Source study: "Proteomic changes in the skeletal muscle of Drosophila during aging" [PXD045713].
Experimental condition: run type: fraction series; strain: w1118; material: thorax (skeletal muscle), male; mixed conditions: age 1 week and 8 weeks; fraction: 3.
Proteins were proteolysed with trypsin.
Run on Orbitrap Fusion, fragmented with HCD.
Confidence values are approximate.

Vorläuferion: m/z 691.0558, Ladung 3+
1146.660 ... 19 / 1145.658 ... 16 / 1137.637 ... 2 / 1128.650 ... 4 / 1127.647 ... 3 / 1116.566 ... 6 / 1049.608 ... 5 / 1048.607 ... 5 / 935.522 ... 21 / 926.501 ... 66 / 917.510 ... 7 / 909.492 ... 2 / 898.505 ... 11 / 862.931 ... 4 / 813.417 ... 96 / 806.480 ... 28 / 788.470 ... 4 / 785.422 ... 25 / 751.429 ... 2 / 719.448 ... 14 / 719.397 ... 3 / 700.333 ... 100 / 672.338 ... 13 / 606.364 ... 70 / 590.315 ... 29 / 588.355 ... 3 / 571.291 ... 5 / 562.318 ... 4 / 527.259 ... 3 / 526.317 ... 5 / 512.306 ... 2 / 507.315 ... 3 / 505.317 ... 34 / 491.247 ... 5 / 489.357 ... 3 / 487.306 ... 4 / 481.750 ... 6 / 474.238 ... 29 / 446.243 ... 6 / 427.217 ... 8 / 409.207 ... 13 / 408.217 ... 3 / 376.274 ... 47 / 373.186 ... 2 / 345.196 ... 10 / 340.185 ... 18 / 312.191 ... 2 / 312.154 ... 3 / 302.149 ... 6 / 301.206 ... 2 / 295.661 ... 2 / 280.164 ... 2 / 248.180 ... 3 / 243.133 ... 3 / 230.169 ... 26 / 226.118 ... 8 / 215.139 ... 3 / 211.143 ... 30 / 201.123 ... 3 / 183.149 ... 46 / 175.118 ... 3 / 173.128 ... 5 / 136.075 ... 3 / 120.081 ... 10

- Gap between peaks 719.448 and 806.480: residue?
  gap=87.032; residue=serine (S); residue mass=87.032

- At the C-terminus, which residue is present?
  Lysine, i.e. K.

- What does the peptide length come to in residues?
  The peptide is 14 residues long.

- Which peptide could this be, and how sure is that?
  (tmt)-DEPEIIPIESLTEK(tmt)
Assignment confidence: confident, 99%

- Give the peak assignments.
  173.13,internal SL-CO
183.15,internal IP-CO
201.12,internal SL
211.14,internal IP
215.14,internal LT
230.17,intact tag
243.13,internal EI
340.19,internal PEI
345.20,b1
376.27,y1
427.22,internal PIES
446.24,a2
474.24,b2
487.31,y2-H2O
505.32,y2
571.29,b3
588.36,y3-H2O
606.36,y3
672.34,a4
700.33,b4
719.45,y4
785.42,a5
788.47,y5-H2O
806.48,y5
813.42,b5
898.51,a6
917.51,y6-H2O
926.50,b6
935.52,y6
1048.61,y7
1049.61,y7 M+1
1127.65,y8-H2O
1128.65,y8-H2O M+1
1145.66,y8
1146.66,y8 M+1

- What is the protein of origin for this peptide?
  Uncharacterized protein, isoform T (CG3950, M9PDW8), residues 2468 to 2481 (not unique: other genes encoding it, 2).